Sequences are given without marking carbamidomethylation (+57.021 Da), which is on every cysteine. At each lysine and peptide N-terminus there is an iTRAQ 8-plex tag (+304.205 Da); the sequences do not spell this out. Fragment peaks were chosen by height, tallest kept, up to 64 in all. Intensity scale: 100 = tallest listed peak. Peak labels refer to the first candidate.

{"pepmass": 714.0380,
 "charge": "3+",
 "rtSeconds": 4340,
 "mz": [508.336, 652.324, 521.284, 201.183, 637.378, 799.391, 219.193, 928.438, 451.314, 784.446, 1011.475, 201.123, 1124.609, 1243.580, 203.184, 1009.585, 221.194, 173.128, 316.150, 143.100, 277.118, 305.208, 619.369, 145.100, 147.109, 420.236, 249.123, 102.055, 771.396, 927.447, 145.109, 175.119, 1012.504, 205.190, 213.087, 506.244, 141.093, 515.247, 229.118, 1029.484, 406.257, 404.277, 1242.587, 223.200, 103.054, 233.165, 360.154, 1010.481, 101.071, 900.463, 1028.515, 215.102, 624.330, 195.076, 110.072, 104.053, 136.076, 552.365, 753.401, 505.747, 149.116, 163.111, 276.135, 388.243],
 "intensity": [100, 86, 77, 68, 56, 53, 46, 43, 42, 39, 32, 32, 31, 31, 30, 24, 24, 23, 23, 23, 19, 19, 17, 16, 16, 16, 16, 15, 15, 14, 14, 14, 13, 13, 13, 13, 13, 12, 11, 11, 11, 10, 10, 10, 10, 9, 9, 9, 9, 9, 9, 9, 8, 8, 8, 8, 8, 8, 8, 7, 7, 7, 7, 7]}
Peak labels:
y1 451.314
y2 508.336
y3 637.378
y4 784.446
b1 406.257
b2 521.284
b3 652.324
b4 799.391
b5 928.438
b6 1029.484
b8 1243.580
y3-18 619.369
b6-18 1011.475
a3 624.330
a4 771.396
int TV-28 173.128
int TV 201.123
int VD 215.102
int DL 229.118
int FQ(+0.98)-28 249.123
int FQ(+0.98) 277.118
int TVD 316.150
immonium E 102.055
immonium M 104.053
tag ion 305.208
Candidates: {"TDMFQ(+0.98)TVDLFEGK": "98%"}
Modifications: deamidation on Q5; Calculated mass: 2139.1019 Da; Precursor mass error: -4.6 ppm; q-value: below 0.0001; Protein match: Transgelin (TAGLN, Q01995); Location: 109-121; Protein's organism: Homo sapiens; Measured neutral mass: 2139.092 Da; Order not fixed by the main ion series: V7-D8

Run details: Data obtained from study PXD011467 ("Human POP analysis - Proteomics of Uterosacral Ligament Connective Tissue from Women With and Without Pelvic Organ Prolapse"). Species sampled: Homo sapiens. The sample: material: uterosacral ligament connective tissue. Protease: trypsin. Instrument of acquisition: Q Exactive.